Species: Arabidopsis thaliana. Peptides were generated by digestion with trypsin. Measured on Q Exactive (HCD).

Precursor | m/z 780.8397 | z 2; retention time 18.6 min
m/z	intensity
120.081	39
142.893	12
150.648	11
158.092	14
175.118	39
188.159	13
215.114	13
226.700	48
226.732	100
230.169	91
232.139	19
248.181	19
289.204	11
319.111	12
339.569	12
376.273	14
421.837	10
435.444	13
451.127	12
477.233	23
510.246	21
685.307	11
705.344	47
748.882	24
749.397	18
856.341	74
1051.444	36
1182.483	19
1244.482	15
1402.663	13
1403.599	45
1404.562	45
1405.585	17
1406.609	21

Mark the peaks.
230.169 → tag ion
856.341 → y7
705.344 → b4
120.081 → immonium F
175.118 → y1
1051.444 → b7
477.233 → b2
510.246 → y4
1182.483 → b8
232.139 → y2
1244.482 → y10
158.092 → y1-NH3
215.114 → y2-NH3
289.204 → a1

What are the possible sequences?
[TMT6plex]-SC[Carbamidomethyl]IDC[Carbamidomethyl]GEMFGR
Match confidence: firm, 99%
Alternative assignments: none in contention

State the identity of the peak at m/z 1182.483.
Assignment for m/z 1182.483: b8, i.e. the first 8 residues (SCIDCGEM), charge 1+.

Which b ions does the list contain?
b2, b4, b7 and b8.

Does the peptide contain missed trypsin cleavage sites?
No missed sites.

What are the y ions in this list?
y1, y2, y4, y7 and y10.